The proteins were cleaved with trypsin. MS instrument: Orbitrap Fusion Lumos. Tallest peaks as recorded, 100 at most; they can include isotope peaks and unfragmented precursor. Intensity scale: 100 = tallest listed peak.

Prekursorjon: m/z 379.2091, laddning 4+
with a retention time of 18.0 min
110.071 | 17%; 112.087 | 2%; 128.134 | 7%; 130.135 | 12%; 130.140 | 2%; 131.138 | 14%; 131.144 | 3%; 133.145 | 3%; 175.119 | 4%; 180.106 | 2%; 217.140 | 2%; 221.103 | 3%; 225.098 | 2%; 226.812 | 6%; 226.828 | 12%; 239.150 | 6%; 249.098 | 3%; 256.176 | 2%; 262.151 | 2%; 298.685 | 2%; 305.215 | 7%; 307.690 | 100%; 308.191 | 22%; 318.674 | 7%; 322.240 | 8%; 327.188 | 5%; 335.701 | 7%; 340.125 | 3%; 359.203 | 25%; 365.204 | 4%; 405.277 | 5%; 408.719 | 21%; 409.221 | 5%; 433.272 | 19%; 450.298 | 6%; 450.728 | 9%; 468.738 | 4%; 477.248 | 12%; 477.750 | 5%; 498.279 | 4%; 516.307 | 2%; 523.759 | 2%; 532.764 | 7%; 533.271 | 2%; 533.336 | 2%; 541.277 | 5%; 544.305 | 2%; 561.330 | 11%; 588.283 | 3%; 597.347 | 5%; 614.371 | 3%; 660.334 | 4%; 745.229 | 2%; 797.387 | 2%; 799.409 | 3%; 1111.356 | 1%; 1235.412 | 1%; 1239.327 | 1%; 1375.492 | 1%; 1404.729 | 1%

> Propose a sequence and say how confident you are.
[TMTpro]-QQHSDVRPSR, 99%

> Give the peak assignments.
110.071 imm H, 112.087 imm R-NH3, 128.134 tag reporter, 130.135 tag reporter, 130.140 tag reporter, 131.138 tag reporter, 131.144 tag reporter, 133.145 tag reporter, 175.119 y1, 180.106 y3++, 225.098 int. HS, 256.176 int. VR, 262.151 y2, 298.685 y5-H2O++, 305.215 tag ion, 307.690 y5++, 308.191 y5++ iso1, 340.125 int. HSD, 359.203 y3, 365.204 y6++, 405.277 a1, 408.719 y7++, 409.221 y7++ iso1, 433.272 b1, 450.728 b5++, 468.738 y8-NH3++, 477.248 y8++, 477.750 y8++ iso1, 498.279 y4-NH3, 532.764 y9-NH3++, 533.336 a2, 541.277 y9++, 544.305 b2-NH3, 561.330 b2, 597.347 y5-NH3, 614.371 y5, 799.409 y7-NH3

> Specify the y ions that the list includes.
y1, y2, y3, y5, y6, y7, y8 and y9.

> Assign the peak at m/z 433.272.
The peak at m/z 433.272 is assigned to b1, which represents the first residue (Q), charge 1+.